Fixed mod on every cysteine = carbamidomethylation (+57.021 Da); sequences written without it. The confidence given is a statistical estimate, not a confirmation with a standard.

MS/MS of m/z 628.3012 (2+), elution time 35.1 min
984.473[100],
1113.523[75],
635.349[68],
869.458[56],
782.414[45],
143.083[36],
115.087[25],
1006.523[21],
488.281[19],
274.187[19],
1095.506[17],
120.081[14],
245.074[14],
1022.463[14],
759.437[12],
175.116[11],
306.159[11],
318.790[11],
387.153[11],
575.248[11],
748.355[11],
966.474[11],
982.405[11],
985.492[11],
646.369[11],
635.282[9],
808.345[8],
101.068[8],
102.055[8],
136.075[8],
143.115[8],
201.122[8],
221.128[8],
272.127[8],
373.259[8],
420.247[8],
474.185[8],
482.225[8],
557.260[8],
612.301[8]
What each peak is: 175.116 y1+, 274.187 y2+, 373.259 y3+, 488.281 y4+, 635.349 y5+, 782.414 y6+, 869.458 y7+, 984.473 y8+, 1113.523 y9+, 557.260 y9++, 143.083 b2+, 272.127 b3+, 387.153 b4+, 474.185 b5+, 982.405 b9+, 966.474 y8-H2O+, 1095.506 y9-H2O+, 115.087 a2+, 102.055 immonium E, 120.081 immonium F
Suggested sequence: AAEDSFFDVVR
Confidence: confident
Other candidates: -
Molecular formula: C56H82N14O19; Bonds covered: 9 of 10; Precursor neutral mass: 1254.588 Da; Residues the ladder does not order: none

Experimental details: The sample was taken from Actinidia chinensis. Sample details: material: extracellular vesicles from pollen; treatment: germinated pollen; medium: germination medium (10% sucrose, boric acid, calcium nitrate). Enzymatic digestion was performed using trypsin. Data were collected on TripleTOF 6600.